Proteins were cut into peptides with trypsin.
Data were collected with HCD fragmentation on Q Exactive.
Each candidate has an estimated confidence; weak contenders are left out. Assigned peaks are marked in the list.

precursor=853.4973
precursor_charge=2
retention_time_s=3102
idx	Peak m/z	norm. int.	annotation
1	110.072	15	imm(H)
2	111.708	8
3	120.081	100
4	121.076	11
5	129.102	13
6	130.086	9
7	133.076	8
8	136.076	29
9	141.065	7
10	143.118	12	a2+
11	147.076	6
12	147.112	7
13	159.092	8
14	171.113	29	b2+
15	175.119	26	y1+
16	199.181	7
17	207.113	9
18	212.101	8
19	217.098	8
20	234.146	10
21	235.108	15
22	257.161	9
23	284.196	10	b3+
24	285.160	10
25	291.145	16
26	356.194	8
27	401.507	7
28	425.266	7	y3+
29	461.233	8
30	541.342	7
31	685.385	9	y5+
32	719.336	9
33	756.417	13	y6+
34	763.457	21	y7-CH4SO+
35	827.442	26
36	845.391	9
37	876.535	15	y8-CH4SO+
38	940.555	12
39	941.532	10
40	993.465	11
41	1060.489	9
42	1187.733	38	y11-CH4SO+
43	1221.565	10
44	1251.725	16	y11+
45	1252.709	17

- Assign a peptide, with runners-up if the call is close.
  1. AVIGNPTLIAAIM(ox)LHR, probability 99%